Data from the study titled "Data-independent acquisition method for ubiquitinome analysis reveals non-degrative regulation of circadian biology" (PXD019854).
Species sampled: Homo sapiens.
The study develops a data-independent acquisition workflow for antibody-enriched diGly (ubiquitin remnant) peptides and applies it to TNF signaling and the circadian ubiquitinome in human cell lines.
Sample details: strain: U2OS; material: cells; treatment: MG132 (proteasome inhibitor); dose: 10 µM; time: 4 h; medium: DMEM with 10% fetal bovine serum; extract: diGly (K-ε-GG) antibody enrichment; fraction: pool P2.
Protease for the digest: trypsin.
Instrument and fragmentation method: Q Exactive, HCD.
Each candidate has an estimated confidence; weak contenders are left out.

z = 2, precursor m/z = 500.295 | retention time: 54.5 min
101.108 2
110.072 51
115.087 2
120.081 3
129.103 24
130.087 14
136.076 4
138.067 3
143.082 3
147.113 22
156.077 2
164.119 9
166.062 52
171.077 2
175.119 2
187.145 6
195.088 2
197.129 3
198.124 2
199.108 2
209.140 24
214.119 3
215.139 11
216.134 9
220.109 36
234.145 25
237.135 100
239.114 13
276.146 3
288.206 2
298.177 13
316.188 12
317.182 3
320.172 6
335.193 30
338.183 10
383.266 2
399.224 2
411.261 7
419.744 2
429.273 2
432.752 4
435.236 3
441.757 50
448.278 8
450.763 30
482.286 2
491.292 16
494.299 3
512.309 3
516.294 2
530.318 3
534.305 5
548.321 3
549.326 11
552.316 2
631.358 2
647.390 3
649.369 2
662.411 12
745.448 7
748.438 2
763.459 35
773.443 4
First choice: VHTLTITSK
Conf.: secure
Runners-up: n/a
Theoretical neutral mass: 998.5760 Da
Protein's organism: Homo sapiens
Specificity: one end was not made by the enzyme
Residues whose order the peaks leave open: none
Fragment ions: y1 = 147.113 | y2 = 234.145 | y3 = 335.193 | y4 = 448.278 | y5 = 549.326 | y6 = 662.411 | y7 = 763.459 | y8^2 = 450.763 | b2 = 237.135 | b3 = 338.183 | b5 = 552.316 | y1-18 = 129.103 | y1-17 = 130.087 | y2-18 = 216.134 | y3-18 = 317.182 | y7-18 = 745.448 | y8-18^2 = 441.757 | b3-18 = 320.172 | b5-18 = 534.305 | b6-18 = 647.390 | b7-18 = 748.438 | a2 = 209.140 | precursor-18^2 = 491.292 | internal TL-28 = 187.145 | internal TL-18 = 197.129 | internal TL = 215.139 | internal HT = 239.114 | internal TLT-18 = 298.177 | internal TLT = 316.188 | internal TLTI = 429.273 | imm K = 101.108 | imm H = 110.072